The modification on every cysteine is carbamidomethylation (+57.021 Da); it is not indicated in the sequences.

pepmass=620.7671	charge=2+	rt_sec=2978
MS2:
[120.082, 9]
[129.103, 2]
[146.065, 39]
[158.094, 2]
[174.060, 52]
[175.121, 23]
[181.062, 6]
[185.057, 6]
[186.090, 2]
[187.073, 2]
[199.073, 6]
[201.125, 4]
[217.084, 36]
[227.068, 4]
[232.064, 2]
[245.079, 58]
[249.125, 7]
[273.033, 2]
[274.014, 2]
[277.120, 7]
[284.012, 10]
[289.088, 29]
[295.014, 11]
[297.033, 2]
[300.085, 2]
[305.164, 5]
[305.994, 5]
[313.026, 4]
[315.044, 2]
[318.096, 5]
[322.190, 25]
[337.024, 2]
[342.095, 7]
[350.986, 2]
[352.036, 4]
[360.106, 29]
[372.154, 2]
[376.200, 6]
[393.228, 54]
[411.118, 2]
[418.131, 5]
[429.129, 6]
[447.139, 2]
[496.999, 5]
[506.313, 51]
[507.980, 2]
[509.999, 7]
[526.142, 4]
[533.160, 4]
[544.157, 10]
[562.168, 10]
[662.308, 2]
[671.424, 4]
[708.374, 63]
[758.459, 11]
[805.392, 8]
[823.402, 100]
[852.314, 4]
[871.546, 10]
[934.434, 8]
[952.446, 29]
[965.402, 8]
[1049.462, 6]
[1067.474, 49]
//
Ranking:
  [Acetyl]-MDEDSDIAFR | 0.99
Modifications: acetylation on the N-terminus; Elemental formula: C51H77N13O21S; Backbone bonds with an ion: 8 of 9
Ions assigned: y1 +R (175.121); y2 +F (322.190); y3 +A (393.228); y4 +I (506.313); y6 +SD (708.374); y7 +D (823.402); y8 +E (952.446); y9 +D (1067.474); b1 +[Acetyl]-M (174.060); b2 +D (289.088); b3 +E (418.131); b4 +D (533.160); y1-NH3 (158.094); y2-NH3 (305.164); y3-NH3 (376.200); y7-H2O (805.392); y8-H2O (934.434); y9-H2O (1049.462); a1 (146.065); internal DE-CO (217.084); internal DE-H2O (227.068); internal DE (245.079); internal DSD-H2O (300.085); internal DSD (318.096); internal DED-H2O (342.095); internal DED (360.106); internal DEDS (447.139); imm. F (120.082)

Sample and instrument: Sample species: Homo sapiens. Peptides were fragmented with HCD.